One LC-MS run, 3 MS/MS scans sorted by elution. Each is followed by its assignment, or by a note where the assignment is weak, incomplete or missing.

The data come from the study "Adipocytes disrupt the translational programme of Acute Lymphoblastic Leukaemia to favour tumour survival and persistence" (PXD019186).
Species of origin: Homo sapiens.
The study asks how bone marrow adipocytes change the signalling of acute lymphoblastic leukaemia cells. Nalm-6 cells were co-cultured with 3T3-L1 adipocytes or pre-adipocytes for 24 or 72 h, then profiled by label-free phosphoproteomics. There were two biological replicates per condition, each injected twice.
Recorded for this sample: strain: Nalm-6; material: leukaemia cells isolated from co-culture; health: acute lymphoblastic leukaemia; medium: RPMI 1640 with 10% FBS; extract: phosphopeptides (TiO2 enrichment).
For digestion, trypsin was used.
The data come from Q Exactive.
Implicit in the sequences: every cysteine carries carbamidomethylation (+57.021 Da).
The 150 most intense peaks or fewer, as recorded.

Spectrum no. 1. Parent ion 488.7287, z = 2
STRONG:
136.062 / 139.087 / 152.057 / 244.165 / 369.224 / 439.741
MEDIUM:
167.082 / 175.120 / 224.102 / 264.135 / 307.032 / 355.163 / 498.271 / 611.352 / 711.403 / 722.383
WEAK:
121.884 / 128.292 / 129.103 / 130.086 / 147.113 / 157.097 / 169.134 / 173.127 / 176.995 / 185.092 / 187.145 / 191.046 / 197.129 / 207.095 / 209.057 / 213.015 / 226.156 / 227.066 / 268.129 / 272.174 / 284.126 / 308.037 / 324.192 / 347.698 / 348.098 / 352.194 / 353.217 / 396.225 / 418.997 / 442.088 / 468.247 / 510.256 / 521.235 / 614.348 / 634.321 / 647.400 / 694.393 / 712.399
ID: SPT[+79.9663]LEPPR
Confidence: likely, 65%
Runners-up: S[+79.9663]PTLEPPR, unlikely, 35%
Same sequence; the site is what is uncertain.
Fragment assignments, assuming the first:
157.10,a(2)
167.08,b(2)-H2O
175.12,y(1)
185.09,b(2)
268.13,b(3)-H3PO4
272.17,y(2)
347.70,y(6)-H3PO4²⁺
348.10,b(3)-H2O
352.19,y(3)-NH3
369.22,y(3)
396.23,y(7)-H3PO4²⁺
439.74,precursor-H3PO4²⁺
498.27,y(4)
510.26,b(5)-H3PO4
611.35,y(5)
694.39,y(6)-H3PO4

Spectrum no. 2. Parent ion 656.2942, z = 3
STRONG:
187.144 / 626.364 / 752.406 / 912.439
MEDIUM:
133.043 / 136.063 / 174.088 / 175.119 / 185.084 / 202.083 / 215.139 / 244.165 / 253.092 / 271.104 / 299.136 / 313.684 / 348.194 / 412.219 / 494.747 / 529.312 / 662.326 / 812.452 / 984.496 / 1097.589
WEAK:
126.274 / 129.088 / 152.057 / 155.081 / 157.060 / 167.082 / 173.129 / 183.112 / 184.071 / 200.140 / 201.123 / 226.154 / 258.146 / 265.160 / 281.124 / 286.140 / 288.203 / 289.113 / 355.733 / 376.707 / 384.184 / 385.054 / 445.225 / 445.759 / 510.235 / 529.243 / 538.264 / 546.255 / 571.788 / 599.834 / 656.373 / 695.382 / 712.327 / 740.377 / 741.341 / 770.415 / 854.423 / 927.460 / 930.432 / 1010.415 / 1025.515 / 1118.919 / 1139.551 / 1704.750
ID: NSSLGSPSNLCGS[+79.9663]PPGSIR
Confidence: confident, 99%
Fragment assignments:
133.04,imm. C(cam)
155.08,PG internal
173.13,SL-CO internal
174.09,a(2)
175.12,y(1)
183.11,SL-H2O internal
184.07,b(2)-H2O
201.12,SL internal
202.08,b(2)
258.15,SLG internal
265.16,y(5)²⁺
271.10,b(3)-H2O
281.12,PSN-H2O internal
288.20,y(2)
289.11,b(3)
299.14,PSN internal
313.68,y(6)²⁺
348.19,y(7)-H3PO4²⁺
376.71,y(8)-H3PO4²⁺
384.18,b(4)-H2O
412.22,PSNL internal
529.31,y(5)
546.26,b(6)
626.36,y(6)
662.33,y(13)-H3PO4²⁺
695.38,y(7)-H3PO4
712.33,b(8)-H2O
752.41,y(8)-H3PO4
912.44,y(9)-H3PO4
1010.42,y(9)
1025.52,y(10)-H3PO4
1139.55,y(11)-H3PO4

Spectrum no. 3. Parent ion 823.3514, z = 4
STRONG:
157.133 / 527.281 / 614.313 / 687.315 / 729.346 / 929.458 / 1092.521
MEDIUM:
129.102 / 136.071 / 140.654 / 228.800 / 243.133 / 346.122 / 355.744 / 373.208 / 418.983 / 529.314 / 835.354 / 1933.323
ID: ALSEEMADTLEEGSASPTS[+79.9663]PDYSLDSPGPEK
Confidence: probable, 85%
Fragment assignments:
129.10,y(1)-H2O
157.13,a(2)
243.13,LE internal
346.12,SEE internal
373.21,y(3)
527.28,y(5)
614.31,y(6)
687.32,y(13)-H3PO4²⁺
729.35,y(7)
835.35,y(15)²⁺
929.46,y(9)
1092.52,y(10)